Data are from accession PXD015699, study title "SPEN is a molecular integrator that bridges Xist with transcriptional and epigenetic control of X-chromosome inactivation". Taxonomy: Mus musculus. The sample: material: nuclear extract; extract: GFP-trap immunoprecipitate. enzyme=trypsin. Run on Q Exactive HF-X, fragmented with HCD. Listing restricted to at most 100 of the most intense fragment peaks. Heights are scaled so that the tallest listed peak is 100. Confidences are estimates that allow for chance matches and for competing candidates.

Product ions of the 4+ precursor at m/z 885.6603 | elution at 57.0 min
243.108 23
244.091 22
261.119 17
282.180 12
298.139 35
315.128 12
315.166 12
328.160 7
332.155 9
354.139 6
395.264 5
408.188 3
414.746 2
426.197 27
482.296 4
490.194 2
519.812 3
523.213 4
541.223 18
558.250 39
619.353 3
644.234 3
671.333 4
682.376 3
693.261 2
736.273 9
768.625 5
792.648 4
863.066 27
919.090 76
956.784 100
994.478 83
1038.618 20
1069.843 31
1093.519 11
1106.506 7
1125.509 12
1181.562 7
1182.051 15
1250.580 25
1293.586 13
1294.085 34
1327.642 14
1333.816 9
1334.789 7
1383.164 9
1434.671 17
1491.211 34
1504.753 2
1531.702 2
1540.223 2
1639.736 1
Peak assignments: y7^2 at 414.746, y9 +PL at 1038.618, y9^2 at 519.812, y12 +PVV at 1333.816, b3 +SHE at 354.139, b10^2 at 490.194, b19^3 at 644.234, b20^3 +F at 693.261, b21^3 +E at 736.273, b22^3 +P at 768.625
What it could be: {"SHETDGGSAHGDEEDDGPHFEPVVPLPDKIEVK": "probable"}
PTMs: none
Precursor mass error: -0.1 ppm
Matched intensity: 7%
Bonds covered: 8 of 32
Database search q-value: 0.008
Order taken from the database: S1-E3, T4-H10, G11-H19, P25-L26, P27-K33
Probably co-isolated: AQQGPSSQGKPAYFREEEEEIHSPALLPEAQN/4 at m/z 885.18, with y2 at 261.119, b3 at 328.160, y3 at 332.155, y5 at 558.250, y6 at 671.333